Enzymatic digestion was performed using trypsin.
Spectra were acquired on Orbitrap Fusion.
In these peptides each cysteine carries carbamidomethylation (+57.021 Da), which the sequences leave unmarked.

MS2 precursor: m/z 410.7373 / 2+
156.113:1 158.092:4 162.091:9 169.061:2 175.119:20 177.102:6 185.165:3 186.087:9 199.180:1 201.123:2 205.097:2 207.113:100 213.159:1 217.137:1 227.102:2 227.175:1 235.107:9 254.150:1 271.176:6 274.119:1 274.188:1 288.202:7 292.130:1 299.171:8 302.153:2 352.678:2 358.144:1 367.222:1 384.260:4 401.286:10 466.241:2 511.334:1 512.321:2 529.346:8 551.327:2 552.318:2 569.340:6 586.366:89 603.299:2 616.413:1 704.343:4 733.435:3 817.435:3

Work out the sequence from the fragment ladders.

The precursor ion (m/z 410.7373, charge 2+) has a neutral mass of 819.460 Da.

From a start of water plus a proton (19.018), the y ions read from the C-terminal end:
y1 175.119: +156.101 = R
y2 288.202: +113.083 = L/I
y3 401.286: +113.084 = L/I
y4 529.346: +128.060 = Q
y5 586.366: +57.020 = G
y6 733.435: +147.069 = F
Final y -> MH+: 87.03 = S

The b series is read from the N-terminus and starts from a proton (1.007):
b2 235.107: +234.100 = a gap, perhaps A + Y, or F + S, or H + P
b3 292.130: +57.023 = G

The match is SFGQLLR (calculated mass 819.460 Da). These steps cannot tell L from I.

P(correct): 0.99
Fragment assignments: 158.092 y(1)-NH3+, 175.119 y(1)+, 177.102 int. FG-CO, 186.087 int. GQ, 199.180 int. LL-CO, 205.097 int. FG, 207.113 a(2)+, 227.175 int. LL, 235.107 b(2)+, 271.176 y(2)-NH3+, 274.119 b(3)-H2O+, 288.202 y(2)+, 292.130 b(3)+, 299.171 int. GQL, 367.222 y(6)++, 384.260 y(3)-NH3+, 401.286 y(3)+, 511.334 y(4)-H2O+, 512.321 y(4)-NH3+, 529.346 y(4)+, 569.340 y(5)-NH3+, 586.366 y(5)+, 733.435 y(6)+